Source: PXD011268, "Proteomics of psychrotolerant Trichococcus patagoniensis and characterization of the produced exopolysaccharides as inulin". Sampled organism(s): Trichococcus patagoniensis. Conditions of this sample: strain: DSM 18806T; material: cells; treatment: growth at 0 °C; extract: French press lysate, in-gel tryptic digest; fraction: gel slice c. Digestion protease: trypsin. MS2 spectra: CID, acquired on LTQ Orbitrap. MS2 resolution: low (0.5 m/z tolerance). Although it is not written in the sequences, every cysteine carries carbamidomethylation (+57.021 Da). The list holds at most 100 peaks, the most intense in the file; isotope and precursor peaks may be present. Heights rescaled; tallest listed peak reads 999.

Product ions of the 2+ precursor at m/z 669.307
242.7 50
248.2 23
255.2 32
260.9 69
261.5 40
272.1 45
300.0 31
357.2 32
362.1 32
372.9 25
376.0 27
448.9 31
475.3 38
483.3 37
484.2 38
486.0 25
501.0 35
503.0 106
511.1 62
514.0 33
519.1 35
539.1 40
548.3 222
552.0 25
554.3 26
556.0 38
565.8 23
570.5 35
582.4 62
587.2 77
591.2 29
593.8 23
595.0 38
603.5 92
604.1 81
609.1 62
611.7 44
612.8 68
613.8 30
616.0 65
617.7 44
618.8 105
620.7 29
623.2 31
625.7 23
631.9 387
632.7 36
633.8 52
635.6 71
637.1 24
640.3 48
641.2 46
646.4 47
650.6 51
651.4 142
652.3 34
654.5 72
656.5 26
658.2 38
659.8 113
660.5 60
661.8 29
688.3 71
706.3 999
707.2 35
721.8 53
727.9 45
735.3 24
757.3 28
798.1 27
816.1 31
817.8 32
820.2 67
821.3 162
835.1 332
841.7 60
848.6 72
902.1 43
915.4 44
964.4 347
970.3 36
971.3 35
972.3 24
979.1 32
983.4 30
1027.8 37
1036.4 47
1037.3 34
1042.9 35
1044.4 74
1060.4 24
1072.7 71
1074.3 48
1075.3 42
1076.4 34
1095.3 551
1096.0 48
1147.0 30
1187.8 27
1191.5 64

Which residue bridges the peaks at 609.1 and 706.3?
Observed 97.2, residue mass 97.1, matched to proline (P).

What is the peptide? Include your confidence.
IEMEEPSNNFK
Estimated confidence: confident

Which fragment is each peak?
503.0 b_4, 548.3 y_9^2, 591.2 y_5-H2O, 609.1 y_5, 631.9 b_5, 632.7 b_5 13C, 659.8 parent-H2O^2, 688.3 y_6-H2O, 706.3 y_6, 707.2 y_6 13C, 816.1 b_7, 835.1 y_7, 964.4 y_8, 1044.4 b_9, 1095.3 y_9, 1191.5 b_10

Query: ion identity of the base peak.
At m/z 706.3: y_6, corresponding to the last 6 residues (PSNNFK), charge 1+.

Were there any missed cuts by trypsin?
No missed sites.